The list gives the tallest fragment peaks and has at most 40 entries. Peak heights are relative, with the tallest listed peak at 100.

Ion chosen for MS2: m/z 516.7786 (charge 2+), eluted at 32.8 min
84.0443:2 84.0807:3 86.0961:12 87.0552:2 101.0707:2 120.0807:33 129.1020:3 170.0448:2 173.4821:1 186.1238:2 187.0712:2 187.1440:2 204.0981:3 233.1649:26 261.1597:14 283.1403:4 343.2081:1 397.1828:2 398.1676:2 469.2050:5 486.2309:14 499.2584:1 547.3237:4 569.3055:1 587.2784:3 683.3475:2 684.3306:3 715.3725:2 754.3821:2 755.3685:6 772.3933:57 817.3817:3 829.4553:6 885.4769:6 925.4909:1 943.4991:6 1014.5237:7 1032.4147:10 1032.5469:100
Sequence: FLGKTPGQNA
Assignment confidence: 99%
Modified residues: none
Molecular formula: C46H73N13O14
Calculated monoisotopic mass: 1031.5400 Da
Precursor mass error: +2.6 ppm
Cleavages seen: 7 of 9
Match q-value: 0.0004
Species: Homo sapiens
Stretches of unproven order: P6-Q8
Peak annotations: 204.10 -> y2; 486.23 -> y5; 587.28 -> y6; 715.37 -> y7; 772.39 -> y8; 885.48 -> y9; 261.16 -> b2; 547.32 -> b5; 829.46 -> b8; 943.50 -> b9; 187.07 -> y2-NH3; 469.21 -> y5-NH3; 754.38 -> y8-H2O; 755.37 -> y8-NH3; 925.49 -> b9-H2O; 233.16 -> a2; 1032.55 -> parent; 186.12 -> int GK; 283.14 -> int PGQ; 397.18 -> int PGQN; 84.04 -> Imm-Q-NH3; 84.08 -> Imm-K-NH3; 86.10 -> Imm-L/I; 87.06 -> Imm-N; 101.07 -> Imm-Q; 120.08 -> Imm-F

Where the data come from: Source species: Homo sapiens. Experimental condition: run type: fraction series; strain: SK-N-MC expressing HLA-A*02:01; material: cells; health: Ewing sarcoma; treatment: untreated; extract: HLA class I peptides (bb7.2 immunoprecipitation); fraction: 2. Peptides analyzed as is, no protease digest. Spectra from Orbitrap Fusion.